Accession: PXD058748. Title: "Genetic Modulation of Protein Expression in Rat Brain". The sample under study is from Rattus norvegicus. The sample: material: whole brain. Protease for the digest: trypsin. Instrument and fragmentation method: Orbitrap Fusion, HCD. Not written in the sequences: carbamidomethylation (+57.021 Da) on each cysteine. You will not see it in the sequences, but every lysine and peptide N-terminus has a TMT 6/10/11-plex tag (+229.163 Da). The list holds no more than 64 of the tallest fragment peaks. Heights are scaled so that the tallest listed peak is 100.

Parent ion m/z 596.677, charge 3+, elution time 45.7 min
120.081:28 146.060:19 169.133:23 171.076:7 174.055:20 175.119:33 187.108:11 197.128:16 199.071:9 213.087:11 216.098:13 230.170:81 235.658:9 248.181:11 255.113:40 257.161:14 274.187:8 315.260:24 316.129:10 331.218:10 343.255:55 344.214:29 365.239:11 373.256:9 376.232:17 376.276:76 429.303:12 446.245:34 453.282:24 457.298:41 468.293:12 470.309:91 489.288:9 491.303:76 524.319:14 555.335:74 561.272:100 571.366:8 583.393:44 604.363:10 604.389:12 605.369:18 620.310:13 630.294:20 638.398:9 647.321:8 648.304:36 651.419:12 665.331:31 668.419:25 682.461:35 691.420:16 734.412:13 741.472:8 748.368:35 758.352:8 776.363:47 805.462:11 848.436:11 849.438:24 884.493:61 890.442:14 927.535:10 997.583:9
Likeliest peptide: IPDLTDVNSIDK (near certain, 99%)
Mods: only the fixed ones; Elemental formula: C73[13C]8H136N16[15N]2O26; Matched intensity: 31%; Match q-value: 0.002; Taxon: Rattus norvegicus; Measured neutral mass: 1787.009 Da; Order not shown by the fragments: P2-D3, T5-D6
Peaks accounted for:
120.081 28 unassigned
146.060 19 unassigned
169.133 23 unassigned
171.076 7 unassigned
174.055 20 unassigned
175.119 33 unassigned
187.108 11 unassigned
197.128 16 unassigned
199.071 9 unassigned
213.087 11 unassigned
216.098 13 unassigned
230.170 81 whole tag
235.658 9 unassigned
248.181 11 unassigned
255.113 40 unassigned
257.161 14 unassigned
274.187 8 unassigned
315.260 24 a1
316.129 10 unassigned
331.218 10 unassigned
343.255 55 b1
344.214 29 unassigned
365.239 11 unassigned
373.256 9 unassigned
376.232 17 unassigned
376.276 76 y1
429.303 12 unassigned
446.245 34 unassigned
453.282 24 unassigned
457.298 41 unassigned
468.293 12 unassigned
470.309 91 unassigned
489.288 9 unassigned
491.303 76 y2
524.319 14 unassigned
555.335 74 b3
561.272 100 unassigned
571.366 8 unassigned
583.393 44 unassigned
604.363 10 unassigned
604.389 12 y3
605.369 18 unassigned
620.310 13 unassigned
630.294 20 unassigned
638.398 9 unassigned
647.321 8 unassigned
648.304 36 unassigned
651.419 12 unassigned
665.331 31 unassigned
668.419 25 b4
682.461 35 unassigned
691.420 16 y4
734.412 13 unassigned
741.472 8 unassigned
748.368 35 unassigned
758.352 8 unassigned
776.363 47 unassigned
805.462 11 y5
848.436 11 unassigned
849.438 24 unassigned
884.493 61 b6
890.442 14 unassigned
927.535 10 unassigned
997.583 9 unassigned